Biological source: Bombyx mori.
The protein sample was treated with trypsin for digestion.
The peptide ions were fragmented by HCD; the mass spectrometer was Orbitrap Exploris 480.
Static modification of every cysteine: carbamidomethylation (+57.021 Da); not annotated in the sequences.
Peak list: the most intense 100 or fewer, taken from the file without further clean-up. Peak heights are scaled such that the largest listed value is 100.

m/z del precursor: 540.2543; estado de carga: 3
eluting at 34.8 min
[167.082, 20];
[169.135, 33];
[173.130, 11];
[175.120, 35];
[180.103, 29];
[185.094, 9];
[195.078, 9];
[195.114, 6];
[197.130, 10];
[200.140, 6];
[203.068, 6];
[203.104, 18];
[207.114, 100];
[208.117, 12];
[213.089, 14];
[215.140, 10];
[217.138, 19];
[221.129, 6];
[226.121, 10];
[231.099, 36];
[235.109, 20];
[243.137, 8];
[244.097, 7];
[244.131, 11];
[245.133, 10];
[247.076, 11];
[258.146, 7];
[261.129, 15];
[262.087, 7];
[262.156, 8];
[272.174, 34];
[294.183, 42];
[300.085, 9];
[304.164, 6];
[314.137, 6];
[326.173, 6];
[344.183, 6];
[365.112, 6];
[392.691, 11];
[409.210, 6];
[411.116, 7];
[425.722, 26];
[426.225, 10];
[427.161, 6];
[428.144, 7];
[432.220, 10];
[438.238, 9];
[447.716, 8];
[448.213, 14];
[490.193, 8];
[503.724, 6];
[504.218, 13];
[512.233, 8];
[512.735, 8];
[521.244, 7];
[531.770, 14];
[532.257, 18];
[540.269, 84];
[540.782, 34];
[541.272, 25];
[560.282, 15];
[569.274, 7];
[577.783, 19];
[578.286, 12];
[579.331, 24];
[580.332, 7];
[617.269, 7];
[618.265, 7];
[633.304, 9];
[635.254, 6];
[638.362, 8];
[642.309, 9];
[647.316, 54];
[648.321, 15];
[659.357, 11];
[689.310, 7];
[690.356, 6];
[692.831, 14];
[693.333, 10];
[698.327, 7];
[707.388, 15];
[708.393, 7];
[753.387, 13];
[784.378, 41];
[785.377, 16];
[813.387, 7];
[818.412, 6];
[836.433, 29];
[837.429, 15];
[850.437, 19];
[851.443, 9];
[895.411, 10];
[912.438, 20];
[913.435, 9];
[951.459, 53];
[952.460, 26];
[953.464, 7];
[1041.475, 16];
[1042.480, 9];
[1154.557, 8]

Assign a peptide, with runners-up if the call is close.
AYTELEQHSQQER
Chance of being right: 99%

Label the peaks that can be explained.
175.120 = y1, 207.114 = a2, 208.117 = a2 13C, 235.109 = b2, 304.164 = y2, 326.173 = internal TEL-H2O, 344.183 = internal TEL, 392.691 = y6 2+, 432.220 = y3, 447.716 = y7-H2O 2+, 448.213 = y7-NH3 2+, 512.233 = y8-H2O 2+, 512.735 = y8-NH3 2+, 521.244 = y8 2+, 560.282 = y4, 569.274 = y9-NH3 2+, 577.783 = y9 2+, 578.286 = y9 2+ 13C, 633.304 = y10-H2O 2+, 642.309 = y10 2+, 647.316 = y5, 648.321 = y5 13C, 692.831 = y11 2+, 693.333 = y11 2+ 13C, 784.378 = y6, 785.377 = y6 13C, 895.411 = y7-NH3, 912.438 = y7, 913.435 = y7 13C, 1041.475 = y8, 1042.480 = y8 13C, 1154.557 = y9
Looks chimeric with: KDEQGFISR [z=2] - 244.131 = b2, 579.331 = y5, 707.388 = y6, 818.412 = b7, 836.433 = y7, 951.459 = y8